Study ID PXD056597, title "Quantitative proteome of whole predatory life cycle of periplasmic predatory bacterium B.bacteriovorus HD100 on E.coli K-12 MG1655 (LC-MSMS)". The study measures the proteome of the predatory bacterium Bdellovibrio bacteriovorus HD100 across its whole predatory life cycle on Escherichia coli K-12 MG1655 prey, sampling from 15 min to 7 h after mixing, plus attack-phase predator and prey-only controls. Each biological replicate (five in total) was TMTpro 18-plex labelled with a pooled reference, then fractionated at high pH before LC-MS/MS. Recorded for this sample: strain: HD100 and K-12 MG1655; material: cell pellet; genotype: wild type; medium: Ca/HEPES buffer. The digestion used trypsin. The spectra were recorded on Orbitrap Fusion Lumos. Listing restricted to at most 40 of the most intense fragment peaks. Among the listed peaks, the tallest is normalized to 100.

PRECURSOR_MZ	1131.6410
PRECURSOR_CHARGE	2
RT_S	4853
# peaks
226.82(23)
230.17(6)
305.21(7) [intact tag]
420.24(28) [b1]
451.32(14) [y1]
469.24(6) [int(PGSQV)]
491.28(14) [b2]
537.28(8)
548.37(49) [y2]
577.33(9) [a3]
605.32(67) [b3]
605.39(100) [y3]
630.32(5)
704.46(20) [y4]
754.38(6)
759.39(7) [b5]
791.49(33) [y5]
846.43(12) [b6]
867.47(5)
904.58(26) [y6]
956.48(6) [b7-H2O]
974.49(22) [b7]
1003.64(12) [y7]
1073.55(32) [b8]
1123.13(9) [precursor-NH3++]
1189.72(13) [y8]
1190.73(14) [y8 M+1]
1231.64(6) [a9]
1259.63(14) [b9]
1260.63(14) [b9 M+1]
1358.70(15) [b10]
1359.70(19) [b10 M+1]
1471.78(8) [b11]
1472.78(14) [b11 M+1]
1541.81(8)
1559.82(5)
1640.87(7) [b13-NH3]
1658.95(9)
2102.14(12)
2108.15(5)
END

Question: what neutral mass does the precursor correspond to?
That works out to 2261.267 Da: (m/z − 1.00728) × 2.

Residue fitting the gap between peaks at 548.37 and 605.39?
A residue mass of 57.02, that of glycine (G), matches the observed gap of 57.02.

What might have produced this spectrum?
[+304.2071]-DANPGSQVWVLSVGPK[+304.2071], 0.99